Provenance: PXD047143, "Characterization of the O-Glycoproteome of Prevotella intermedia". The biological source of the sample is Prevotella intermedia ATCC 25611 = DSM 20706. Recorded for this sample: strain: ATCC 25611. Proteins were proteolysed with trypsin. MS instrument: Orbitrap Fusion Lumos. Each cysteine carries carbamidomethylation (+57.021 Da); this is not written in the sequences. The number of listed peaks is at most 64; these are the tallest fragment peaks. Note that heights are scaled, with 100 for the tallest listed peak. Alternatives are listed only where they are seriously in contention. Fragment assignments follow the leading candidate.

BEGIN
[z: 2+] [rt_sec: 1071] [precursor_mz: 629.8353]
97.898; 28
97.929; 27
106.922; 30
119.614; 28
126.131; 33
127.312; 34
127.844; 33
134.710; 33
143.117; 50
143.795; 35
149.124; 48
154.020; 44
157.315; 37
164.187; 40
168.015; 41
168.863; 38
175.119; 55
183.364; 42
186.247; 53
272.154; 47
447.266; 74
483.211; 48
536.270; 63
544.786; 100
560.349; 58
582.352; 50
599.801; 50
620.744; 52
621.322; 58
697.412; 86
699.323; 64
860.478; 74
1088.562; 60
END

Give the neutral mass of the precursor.
Using (m/z − 1.00728) × 2, the mass is 1257.656 Da.

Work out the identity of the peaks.
- y1 +R, 175.119
- y4 +SGK, 447.266
- y5 +I, 560.349
- y6 +H, 697.412
- y7 +Y, 860.478
- y9 +NN, 1088.562
- y9 2+, 544.786
- b6, 699.323
- y9-NH3 2+, 536.270
- a2, 143.117
- precursor-NH3 2+, 621.322

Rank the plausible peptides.
1. AVNNYHISGKR, probability 99%

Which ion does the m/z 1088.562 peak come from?
m/z 1088.562, ion y9, the last 9 residues (NNYHISGKR), charge 1+.

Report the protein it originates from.
Aspartate ammonia-lyase (aspA, A0A2M8TN92), residues 35 to 45 (other genes whose proteins hold it: 2).